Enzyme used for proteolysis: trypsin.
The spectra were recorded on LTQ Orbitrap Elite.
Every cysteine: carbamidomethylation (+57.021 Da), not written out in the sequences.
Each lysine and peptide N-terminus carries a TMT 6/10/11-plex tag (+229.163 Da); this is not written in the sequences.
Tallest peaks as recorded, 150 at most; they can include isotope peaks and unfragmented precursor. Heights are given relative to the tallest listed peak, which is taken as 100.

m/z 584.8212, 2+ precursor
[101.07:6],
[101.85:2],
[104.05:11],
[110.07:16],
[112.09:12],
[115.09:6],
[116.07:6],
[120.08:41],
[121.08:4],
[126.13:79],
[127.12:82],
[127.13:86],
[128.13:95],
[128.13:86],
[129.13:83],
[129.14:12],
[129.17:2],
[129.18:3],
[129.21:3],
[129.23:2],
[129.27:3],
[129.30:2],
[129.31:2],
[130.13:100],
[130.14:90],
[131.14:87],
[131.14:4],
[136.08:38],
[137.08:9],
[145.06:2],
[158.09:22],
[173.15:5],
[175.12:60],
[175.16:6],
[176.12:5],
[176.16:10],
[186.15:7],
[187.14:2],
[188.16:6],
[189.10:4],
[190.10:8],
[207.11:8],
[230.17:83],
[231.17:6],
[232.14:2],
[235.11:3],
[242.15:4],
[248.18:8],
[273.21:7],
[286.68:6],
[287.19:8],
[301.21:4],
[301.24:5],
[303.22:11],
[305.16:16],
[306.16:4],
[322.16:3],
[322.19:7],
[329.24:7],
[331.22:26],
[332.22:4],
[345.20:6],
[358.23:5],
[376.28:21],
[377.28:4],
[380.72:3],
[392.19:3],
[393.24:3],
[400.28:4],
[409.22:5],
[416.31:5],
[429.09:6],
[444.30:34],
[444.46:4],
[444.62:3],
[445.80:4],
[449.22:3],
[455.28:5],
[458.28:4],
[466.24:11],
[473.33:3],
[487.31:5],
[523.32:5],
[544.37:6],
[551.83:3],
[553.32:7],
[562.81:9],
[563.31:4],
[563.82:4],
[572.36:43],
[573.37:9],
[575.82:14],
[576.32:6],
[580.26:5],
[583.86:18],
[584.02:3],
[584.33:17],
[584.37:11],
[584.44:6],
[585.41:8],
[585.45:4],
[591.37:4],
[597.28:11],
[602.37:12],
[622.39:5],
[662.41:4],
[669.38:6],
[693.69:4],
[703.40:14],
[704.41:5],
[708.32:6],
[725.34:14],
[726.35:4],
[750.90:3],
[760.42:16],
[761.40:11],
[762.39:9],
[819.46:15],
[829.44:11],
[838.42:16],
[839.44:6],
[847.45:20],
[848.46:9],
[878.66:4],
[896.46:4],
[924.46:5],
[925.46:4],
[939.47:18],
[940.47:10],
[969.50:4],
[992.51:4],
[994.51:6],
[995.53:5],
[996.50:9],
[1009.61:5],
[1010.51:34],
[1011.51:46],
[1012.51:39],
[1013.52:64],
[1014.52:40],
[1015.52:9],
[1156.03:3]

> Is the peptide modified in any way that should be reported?
No reportable modification.

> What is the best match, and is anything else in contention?
1) TIQMGSFR: confident, 99%

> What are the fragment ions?
175.12 -> y1, 322.19 -> y2, 409.22 -> y3, 466.24 -> y4, 597.28 -> y5, 725.34 -> y6, 838.42 -> y7, 331.22 -> b1, 444.30 -> b2, 572.36 -> b3, 703.40 -> b4, 760.42 -> b5, 847.45 -> b6, 994.51 -> b7, 158.09 -> y1-NH3, 305.16 -> y2-NH3, 392.19 -> y3-NH3, 449.22 -> y4-NH3, 580.26 -> y5-NH3, 829.44 -> b6-H2O, 303.22 -> a1, 416.31 -> a2, 544.37 -> a3, 819.46 -> a6, 575.82 -> prec-H2O 2+, 101.07 -> Imm-Q, 104.05 -> Imm-M, 112.09 -> Imm-R-NH3, 120.08 -> Imm-F, 230.17 -> cleaved tag, 126.13 -> tag reporter, 127.12 -> tag reporter, 127.13 -> tag reporter, 128.13 -> tag reporter, 128.13 -> tag reporter, 129.13 -> tag reporter, 129.14 -> tag reporter, 130.13 -> tag reporter, 130.14 -> tag reporter, 131.14 -> tag reporter, 131.14 -> tag reporter, 121.08 -> Imm-F isotope, 176.12 -> y1 isotope, 231.17 -> cleaved tag isotope, 306.16 -> y2-NH3 isotope, 332.22 -> b1 isotope, 573.37 -> b3 isotope, 576.32 -> prec-H2O 2+ isotope, 704.41 -> b4 isotope, 726.35 -> y6 isotope, 848.46 -> b6 isotope

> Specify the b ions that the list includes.
b1, b2, b3, b4, b5, b6 and b7.